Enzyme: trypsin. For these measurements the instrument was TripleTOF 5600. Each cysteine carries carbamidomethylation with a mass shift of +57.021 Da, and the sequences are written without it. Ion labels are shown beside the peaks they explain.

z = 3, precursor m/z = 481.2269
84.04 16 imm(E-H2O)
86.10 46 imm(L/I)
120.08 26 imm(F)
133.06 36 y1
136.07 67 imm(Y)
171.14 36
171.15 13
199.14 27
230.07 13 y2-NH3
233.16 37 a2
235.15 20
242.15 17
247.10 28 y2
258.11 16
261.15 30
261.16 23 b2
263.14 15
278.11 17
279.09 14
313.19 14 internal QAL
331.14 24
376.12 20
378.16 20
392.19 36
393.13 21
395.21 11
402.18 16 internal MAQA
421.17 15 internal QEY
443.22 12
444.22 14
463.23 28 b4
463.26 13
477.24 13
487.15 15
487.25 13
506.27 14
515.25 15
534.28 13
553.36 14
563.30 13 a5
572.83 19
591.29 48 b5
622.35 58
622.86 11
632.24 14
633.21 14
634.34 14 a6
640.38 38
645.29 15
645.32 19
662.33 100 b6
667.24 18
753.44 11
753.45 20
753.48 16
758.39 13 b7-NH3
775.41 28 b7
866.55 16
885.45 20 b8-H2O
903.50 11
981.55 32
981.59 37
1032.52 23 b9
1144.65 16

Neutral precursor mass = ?
The expression (m/z − 1.00728) × 3 evaluates to 1440.659 Da.

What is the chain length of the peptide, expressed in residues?
Peptide length = 12 residues.

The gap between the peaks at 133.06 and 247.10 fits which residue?
The observed gap, 114.04, agrees with the residue mass of asparagine (N), 114.04.

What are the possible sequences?
LFMAQALQEYNN
Assignment confidence: 99%
Close rivals: none